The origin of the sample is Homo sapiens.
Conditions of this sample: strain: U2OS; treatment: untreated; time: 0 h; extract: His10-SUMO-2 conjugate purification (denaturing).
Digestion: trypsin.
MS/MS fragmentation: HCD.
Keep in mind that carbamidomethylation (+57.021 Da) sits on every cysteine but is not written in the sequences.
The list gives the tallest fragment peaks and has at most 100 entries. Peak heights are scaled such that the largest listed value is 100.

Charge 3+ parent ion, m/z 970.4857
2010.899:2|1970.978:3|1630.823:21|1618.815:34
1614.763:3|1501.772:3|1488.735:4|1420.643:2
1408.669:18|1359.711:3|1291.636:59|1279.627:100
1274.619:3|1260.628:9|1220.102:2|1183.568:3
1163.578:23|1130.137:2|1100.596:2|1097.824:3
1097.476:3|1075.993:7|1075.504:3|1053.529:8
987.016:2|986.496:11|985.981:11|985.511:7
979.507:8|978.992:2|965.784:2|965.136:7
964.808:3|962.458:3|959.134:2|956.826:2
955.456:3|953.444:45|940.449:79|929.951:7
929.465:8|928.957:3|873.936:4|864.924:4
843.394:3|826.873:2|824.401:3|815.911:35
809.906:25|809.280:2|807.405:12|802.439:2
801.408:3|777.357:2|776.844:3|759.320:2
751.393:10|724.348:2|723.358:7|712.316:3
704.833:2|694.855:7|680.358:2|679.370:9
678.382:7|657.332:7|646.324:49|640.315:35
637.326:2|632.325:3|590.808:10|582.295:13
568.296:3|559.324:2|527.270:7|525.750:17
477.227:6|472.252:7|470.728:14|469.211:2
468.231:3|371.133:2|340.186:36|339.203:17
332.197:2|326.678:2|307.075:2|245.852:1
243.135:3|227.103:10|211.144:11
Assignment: [+43.0058]-ERGHTVTEPIQPLEPELPGEGQPEAR
ID confidence: 0.99
Mods: carbamylation on the N-terminus | Precursor mass error: +1.3 ppm | Matched intensity: 82% | Source protein: DNA-directed RNA polymerase I subunit RPA34 (POLR1G, O15446) | Residues whose order the peaks leave open: E1-V6, P15-E16, G19-E20, G21-Q22, P23-R26
Matched peaks:
y12 1279.63
y9 940.45
b11 1291.64
b11^2 646.32
b8 953.44
internal EPI 340.19
y12^2 640.32
b14^2 815.91
y15 1618.82
y15^2 809.91
b10 1163.58
b14 1630.82
y13 1408.67
b9^2 525.75
internal PIQ 339.20
y9^2 470.73
b10^2 582.30
b14-NH3^2 807.41
internal PI 211.14
internal EP 227.10
b13^2 751.39
internal PLEPEL 679.37
y10 1053.53
b17^2 985.51
b6 723.36
y4 472.25
internal PIQPLE 678.38
b12^2 694.86
y10^2 527.27
y6 657.33
precursor-NH3^3+i 965.14
b8^2 477.23
y16^2 873.94
y16-H2O^2 864.92
b7 824.40
y8 843.39
b16^2 928.96
b13 1501.77
b11-NH3 1274.62
internal LE 243.14
precursor-NH3^3 964.81
y13^2 704.83
b11-H2O^2 637.33
y18^2 978.99